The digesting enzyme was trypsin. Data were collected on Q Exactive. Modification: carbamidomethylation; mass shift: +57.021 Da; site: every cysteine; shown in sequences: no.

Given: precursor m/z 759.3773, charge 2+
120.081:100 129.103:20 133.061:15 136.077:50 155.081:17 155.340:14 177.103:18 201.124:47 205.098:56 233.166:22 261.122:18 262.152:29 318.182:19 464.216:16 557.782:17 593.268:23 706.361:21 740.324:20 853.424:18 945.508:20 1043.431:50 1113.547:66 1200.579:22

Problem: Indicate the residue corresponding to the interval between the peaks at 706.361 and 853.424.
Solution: It works out to 147.063, which fits phenylalanine (F) (residue mass 147.068).

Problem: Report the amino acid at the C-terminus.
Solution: Lysine, i.e. K.

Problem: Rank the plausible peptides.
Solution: GFISPYFITDTEK - firm, 99%

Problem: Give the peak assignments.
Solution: Imm-F = 120.081, y1-H2O+ = 129.103, Imm-Y = 136.077, a2+ = 177.103, internal IS = 201.124, b2+ = 205.098, internal PY = 261.122, b3+ = 318.182, y6+ = 706.361, y7+ = 853.424, y9+ = 1113.547, y10+ = 1200.579